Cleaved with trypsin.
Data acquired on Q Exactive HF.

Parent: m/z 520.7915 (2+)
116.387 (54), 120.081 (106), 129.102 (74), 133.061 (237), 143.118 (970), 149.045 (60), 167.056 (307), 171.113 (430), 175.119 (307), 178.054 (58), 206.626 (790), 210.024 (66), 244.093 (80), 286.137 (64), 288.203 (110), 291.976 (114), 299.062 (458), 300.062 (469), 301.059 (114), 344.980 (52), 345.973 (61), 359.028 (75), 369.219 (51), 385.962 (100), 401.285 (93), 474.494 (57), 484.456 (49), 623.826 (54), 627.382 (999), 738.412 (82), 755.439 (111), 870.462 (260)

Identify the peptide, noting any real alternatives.
GLDQPELLR (prob. 0.99)

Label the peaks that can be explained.
143.118 [a2], 171.113 [b2], 175.119 [y1], 244.093 [int(DQ)], 286.137 [b3], 288.203 [y2], 369.219 [y6-H2O++], 401.285 [y3], 627.382 [y5], 738.412 [y6-NH3], 755.439 [y6], 870.462 [y7]

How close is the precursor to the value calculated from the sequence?
Expected m/z 520.7904; deviation +2.1 ppm.

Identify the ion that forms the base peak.
Assignment for m/z 627.382: y5, i.e. the last 5 residues (PELLR), charge 1+.